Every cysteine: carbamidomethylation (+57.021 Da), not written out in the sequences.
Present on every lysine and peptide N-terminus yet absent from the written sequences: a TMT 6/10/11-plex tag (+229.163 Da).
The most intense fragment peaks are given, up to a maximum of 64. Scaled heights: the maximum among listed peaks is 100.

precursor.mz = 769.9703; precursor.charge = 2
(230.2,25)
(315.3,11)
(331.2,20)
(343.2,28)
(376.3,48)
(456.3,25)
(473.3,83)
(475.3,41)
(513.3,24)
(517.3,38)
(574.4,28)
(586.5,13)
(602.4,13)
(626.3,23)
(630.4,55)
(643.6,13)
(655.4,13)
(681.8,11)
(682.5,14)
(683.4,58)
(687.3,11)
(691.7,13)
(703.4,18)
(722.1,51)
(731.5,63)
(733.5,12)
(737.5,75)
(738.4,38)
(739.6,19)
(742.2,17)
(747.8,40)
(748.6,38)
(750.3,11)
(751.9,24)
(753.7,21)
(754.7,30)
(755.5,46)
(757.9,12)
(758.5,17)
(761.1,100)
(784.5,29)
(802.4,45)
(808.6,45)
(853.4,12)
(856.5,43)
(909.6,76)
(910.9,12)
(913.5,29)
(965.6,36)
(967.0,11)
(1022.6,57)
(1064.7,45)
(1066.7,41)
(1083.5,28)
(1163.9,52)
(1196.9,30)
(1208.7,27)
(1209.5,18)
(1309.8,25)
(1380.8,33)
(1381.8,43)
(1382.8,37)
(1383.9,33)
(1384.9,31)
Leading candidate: TWLTAYVVK
Match confidence: 99%
Intensity explained: 44% | Backbone bonds with an ion: 8 of 8 | Observed mass: 1537.926 Da | Termini: one end was not made by the enzyme
Fragment ions:
b1 331.2
y1 376.3
y2 475.3
b2 517.3
y3 574.4
a3 602.4
b3 630.4
a4 703.4
b4 731.5
y4 737.5
y4 M+1 738.4
precursor-H2O 2+ 761.1
b5-H2O 784.5
b5 802.4
y5 808.6
y6 909.6
b6 965.6
y7 1022.6
b7 1064.7
y8 1208.7
y8 M+1 1209.5

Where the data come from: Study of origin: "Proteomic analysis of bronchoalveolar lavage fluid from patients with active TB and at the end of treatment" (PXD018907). The sample material stems from Homo sapiens. BALF supernatant filtered, concentrated, albumin/IgG depleted, acetone precipitated, FASP trypsin digestion, TMT 10-plex labelling, pooled, C18 StageTip high-pH fractionation (10 fractions); nanoLC C18, Orbitrap Fusion Lumos, positive DDA SPS-MS3. Protease used: trypsin. Fragmentation by CID; spectra measured on Orbitrap Fusion Lumos. Fragment masses are of low resolution, good to about 0.5 m/z.